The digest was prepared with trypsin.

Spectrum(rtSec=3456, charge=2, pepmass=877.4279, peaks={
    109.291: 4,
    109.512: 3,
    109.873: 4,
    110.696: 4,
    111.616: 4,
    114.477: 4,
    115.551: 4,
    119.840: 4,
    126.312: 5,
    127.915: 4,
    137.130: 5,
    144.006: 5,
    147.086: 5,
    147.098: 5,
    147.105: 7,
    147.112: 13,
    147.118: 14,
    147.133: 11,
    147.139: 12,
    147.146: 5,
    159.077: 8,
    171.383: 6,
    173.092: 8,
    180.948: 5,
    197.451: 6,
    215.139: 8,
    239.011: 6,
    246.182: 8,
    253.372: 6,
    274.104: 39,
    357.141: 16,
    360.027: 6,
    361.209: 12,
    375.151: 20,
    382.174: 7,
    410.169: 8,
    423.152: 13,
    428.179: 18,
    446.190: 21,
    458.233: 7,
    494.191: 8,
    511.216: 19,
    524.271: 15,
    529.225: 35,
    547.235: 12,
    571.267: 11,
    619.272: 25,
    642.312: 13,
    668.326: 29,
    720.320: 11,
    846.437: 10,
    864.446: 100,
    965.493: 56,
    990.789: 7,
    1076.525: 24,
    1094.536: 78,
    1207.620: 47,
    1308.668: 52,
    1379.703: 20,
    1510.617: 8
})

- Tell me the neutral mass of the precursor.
  Taking the proton mass 1.00728 off the m/z and then multiplying by 2 gives 1752.841 Da.

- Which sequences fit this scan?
  TGDTATIETPVGSYDVK - firm

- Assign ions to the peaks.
  y1 (147.11), b2 (159.08), internal-TA (173.09), internal-TI (215.14), y2 (246.18), b3 (274.10), b4-H2O (357.14), y3 (361.21), b4 (375.15), internal-GSYD (423.15), b5-H2O (428.18), b5 (446.19), y4 (524.27), b6-H2O (529.23), b6 (547.24), internal-PVGSYD (619.27), b7-H2O (642.31), y6 (668.33), y8-H2O (846.44), y8 (864.45), y9 (965.49), y10-H2O (1076.53), y10 (1094.54), y11 (1207.62), y12 (1308.67), y13 (1379.70)

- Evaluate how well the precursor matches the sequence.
  -0.3 ppm, based on a calculated m/z of 877.4282.

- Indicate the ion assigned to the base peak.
  m/z 864.446 corresponds to y8, i.e. the last 8 residues (PVGSYDVK), charge 1+.

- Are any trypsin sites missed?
  No missed cleavages.

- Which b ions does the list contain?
  b2, b3, b4, b5 and b6.